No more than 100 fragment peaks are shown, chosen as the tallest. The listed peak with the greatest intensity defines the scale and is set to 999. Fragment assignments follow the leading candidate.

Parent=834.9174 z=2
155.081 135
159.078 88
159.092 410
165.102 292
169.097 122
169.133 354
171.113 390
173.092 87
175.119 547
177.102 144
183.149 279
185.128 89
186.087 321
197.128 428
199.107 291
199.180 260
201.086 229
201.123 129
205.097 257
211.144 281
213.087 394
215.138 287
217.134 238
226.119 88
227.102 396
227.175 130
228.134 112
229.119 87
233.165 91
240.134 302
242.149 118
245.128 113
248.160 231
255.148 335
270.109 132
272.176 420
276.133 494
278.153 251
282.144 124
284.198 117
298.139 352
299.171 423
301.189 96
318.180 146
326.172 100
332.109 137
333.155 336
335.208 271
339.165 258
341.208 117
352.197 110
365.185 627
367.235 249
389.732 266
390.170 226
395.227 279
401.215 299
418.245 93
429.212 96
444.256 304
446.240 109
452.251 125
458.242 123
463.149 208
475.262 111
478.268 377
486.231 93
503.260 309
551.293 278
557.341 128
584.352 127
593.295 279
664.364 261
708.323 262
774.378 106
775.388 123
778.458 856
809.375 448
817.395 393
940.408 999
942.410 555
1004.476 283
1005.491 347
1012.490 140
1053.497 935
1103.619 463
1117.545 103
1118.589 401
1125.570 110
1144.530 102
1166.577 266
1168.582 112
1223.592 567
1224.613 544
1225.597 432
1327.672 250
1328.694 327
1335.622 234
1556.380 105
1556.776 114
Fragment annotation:
y2: 278.153
y3: 365.185
y4: 478.268
y5: 593.295
y6: 708.323
y7: 809.375
y8: 940.408
y9: 1053.497
y10: 1166.577
y11: 1223.592
b2: 171.113
b3: 318.180
b4: 446.240
b5: 503.260
b4-NH3: 429.212
b5-NH3: 486.231
a4: 418.245
a5: 475.262
int GLI: 284.198
int QGL: 299.171
int TDD: 332.109
int GFQ: 333.155
int MTDD: 463.149
Possible identities:
* IGFQGLIMTDDISMK (99%)
Mods: none
Theoretical neutral mass: 1667.8263 Da
Mass error: -3.6 ppm
Backbone bonds with an ion: 12 of 14
Protein match: beta-N-acetylhexosaminidase (SPO2502, Q5LQI8)
Position in protein: 239-253
Species: Ruegeria pomeroyi
Measured neutral mass: 1667.820 Da
Probable co-eluting peptide: TIHAGAIFLGQYTPEAIGDYVGGPNHVLPTAR, charge 4, m/z 834.68; its peaks: y1 175.119, b2 215.138, b3 352.197, y4 444.256, b6 551.293, y5 557.341

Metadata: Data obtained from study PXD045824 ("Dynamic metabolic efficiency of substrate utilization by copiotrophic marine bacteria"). Organisms in this study: Alteromonas macleodii and Ruegeria pomeroyi DSS-3. Conditions of this sample: strain: DSS-3; material: cells; medium: acetate. The protein sample was treated with trypsin for digestion. Run on Orbitrap Fusion.